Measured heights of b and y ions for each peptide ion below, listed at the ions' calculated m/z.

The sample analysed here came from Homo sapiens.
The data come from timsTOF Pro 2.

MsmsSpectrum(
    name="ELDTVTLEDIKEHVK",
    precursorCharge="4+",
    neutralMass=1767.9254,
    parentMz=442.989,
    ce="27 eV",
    masses=[243.134, 358.161, 383.240, 434.748, 459.209, 499.269, 512.283, 555.811, 606.335, 640.378, 655.869, 753.462, 772.409, 868.489, 997.531, 1016.478, 1110.615],
    heights=[349, 342, 278, 383, 432, 376, 237, 695, 406, 999, 409, 691, 417, 285, 218, 34, 154],
    label=["b2", "b3", "y3", "y7(2+)", "b4", "y8(2+)", "y4", "y9(2+)", "y10(2+)", "y5", "y11(2+)", "y6", "b7", "y7", "y8", "b9", "y9"]
)

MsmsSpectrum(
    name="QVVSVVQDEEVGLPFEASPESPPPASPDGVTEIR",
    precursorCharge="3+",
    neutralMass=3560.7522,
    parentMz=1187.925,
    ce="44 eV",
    masses=[417.246, 513.303, 518.293, 612.372, 617.362, 668.349, 674.383, 711.865, 740.430, 824.912, 855.457, 868.429, 886.463, 903.947, 968.468, 973.495, 984.500, 1044.532, 1090.529, 1113.542, 1141.585, 1147.071, 1175.582, 1212.611, 1225.116, 1238.638, 1269.632, 1335.690, 1382.716, 1411.672, 1422.722, 1475.701, 1525.235, 1626.837, 1648.818],
    heights=[164, 200, 176, 176, 191, 999, 150, 205, 121, 316, 130, 236, 135, 97, 123, 413, 150, 65, 488, 87, 159, 210, 145, 135, 99, 215, 111, 22, 162, 53, 99, 111, 135, 46, 176],
    label=["y3", "b5", "y4", "b6", "y5", "y13(2+)", "y6", "y14(2+)", "b7", "y16(2+)", "b8", "y17(2+)", "y8", "y18(2+)", "y19(2+)", "y9", "b9", "y10", "y21(2+)", "b10", "y11", "y22(2+)", "y23(2+)", "b11", "y24(2+)", "y12", "b12", "y13", "b13", "y27(2+)", "y14", "y28(2+)", "y29(2+)", "b15", "y16"]
)

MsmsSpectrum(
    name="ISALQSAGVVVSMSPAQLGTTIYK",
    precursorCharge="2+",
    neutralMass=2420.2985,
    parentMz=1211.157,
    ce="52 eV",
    masses=[310.176, 513.303, 524.308, 625.356, 671.372, 682.377, 728.394, 795.461, 827.462, 926.531, 1025.599, 1091.609, 1112.631, 1178.642, 1243.672, 1309.682, 1495.782],
    heights=[546, 679, 593, 999, 819, 617, 390, 312, 679, 601, 211, 156, 492, 460, 414, 780, 796],
    label=["y2", "b5", "y4", "y5", "b7", "y6", "b8", "y7", "b9", "b10", "b11", "y10", "b12", "y11", "b13", "y12", "y14"]
)

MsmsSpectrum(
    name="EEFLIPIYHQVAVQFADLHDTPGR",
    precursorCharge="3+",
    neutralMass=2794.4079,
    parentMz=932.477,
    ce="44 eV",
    masses=[259.092, 329.193, 406.161, 430.241, 455.723, 491.241, 519.245, 545.268, 628.805, 632.329, 678.339, 682.327, 720.880, 729.382, 763.392, 795.411, 827.421, 842.466, 895.950, 910.438, 977.482, 981.475, 1005.529, 1082.550, 1128.543, 1139.092, 1142.588, 1256.602, 1355.670, 1369.715, 1426.707],
    heights=[321, 467, 700, 444, 339, 286, 242, 308, 40, 260, 172, 343, 317, 154, 339, 220, 396, 145, 444, 475, 198, 264, 216, 999, 123, 462, 79, 119, 269, 132, 198],
    label=["b2", "y3", "b3", "y4", "y8(2+)", "y9(2+)", "b4", "y5", "y11(2+)", "b5", "y12(2+)", "y6", "b12(2+)", "b6", "y14(2+)", "y7", "y15(2+)", "b7", "y16(2+)", "y8", "y17(2+)", "y9", "b8", "y19(2+)", "y10", "y20(2+)", "b9", "y11", "y12", "b11", "y13"]
)